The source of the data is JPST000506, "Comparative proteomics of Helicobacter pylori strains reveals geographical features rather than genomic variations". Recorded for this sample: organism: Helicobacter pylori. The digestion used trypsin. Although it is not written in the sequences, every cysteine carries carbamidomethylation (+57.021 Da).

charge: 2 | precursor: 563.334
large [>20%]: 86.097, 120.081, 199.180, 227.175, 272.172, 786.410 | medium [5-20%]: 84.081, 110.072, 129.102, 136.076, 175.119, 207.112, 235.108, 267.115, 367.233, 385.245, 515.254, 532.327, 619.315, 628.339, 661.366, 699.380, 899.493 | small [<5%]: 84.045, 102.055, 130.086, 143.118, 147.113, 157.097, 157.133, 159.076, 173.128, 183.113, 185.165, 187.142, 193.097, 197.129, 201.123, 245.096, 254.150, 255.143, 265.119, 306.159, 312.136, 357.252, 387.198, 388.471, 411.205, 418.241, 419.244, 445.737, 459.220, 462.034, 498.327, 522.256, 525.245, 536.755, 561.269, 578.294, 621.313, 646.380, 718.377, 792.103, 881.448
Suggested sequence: ILISAIQDPR, 99%
Theoretical neutral mass: 1124.6554 Da | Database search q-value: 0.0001
Fragment ions: 175.119 y1, 272.172 y2, 387.198 y3, 515.254 y4, 628.339 y5, 699.380 y6, 786.410 y7, 899.493 y8, 227.175 b2, 498.327 b5, 255.143 y2-17, 306.159 y5-17(2+), 199.180 a2, 159.076 int(SA), 173.128 int(IS-28), 183.113 int(IS-18), 201.123 int(IS), 385.245 int(LISA), 84.045 imm(Q-17), 86.097 imm(L/I)